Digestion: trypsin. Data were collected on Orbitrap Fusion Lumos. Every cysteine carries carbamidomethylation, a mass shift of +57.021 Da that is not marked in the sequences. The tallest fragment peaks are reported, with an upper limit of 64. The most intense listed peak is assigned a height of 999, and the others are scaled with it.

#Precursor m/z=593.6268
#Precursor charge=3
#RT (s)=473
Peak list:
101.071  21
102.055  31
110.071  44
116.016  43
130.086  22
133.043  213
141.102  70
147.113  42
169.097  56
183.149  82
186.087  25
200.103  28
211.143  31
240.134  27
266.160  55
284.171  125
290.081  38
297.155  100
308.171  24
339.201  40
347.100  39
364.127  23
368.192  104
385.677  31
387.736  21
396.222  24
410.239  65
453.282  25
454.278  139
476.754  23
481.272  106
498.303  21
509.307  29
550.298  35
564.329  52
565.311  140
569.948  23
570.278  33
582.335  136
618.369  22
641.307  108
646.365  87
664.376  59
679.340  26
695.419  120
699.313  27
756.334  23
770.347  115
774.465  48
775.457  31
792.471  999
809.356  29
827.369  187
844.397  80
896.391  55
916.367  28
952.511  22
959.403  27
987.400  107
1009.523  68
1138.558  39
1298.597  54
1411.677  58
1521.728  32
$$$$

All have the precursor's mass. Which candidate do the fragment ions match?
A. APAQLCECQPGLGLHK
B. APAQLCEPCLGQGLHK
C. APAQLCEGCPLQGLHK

(C)
Looking at matched b and y ions, we get 13 for A, 14 for B and 19 for C.

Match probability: 98%
Fragment assignments:
101.071: Imm-Q
102.055: Imm-E
110.071: Imm-H
130.086: y1-NH3
133.043: Imm-C(cam)
141.102: a2
147.113: y1
169.097: b2
183.149: int(PL-CO)
186.087: int(QG)
200.103: int(AQ)
211.143: int(PL)
240.134: b3
266.160: y2-H2O
284.171: y2
290.081: int(CE)
297.155: int(PAQ)
308.171: int(GLH)
339.201: int(PLQ)
347.100: int(CEG)
368.192: b4
396.222: int(PLQG)
410.239: int(PAQL)
453.282: a5
454.278: y4
476.754: y8^2
481.272: b5
509.307: int(PLQGL)
565.311: y5-NH3
569.948: y15^3
570.278: y15^3+i
582.335: y5
641.307: b6
646.365: int(PLQGLH)
695.419: y6
699.313: int(PAQLCE)
770.347: b7
792.471: y7
809.356: b8-H2O
827.369: b8
959.403: a9
987.400: b9
1009.523: y9
1138.558: y10
1298.597: y11
1411.677: y12
1521.728: y13-H2O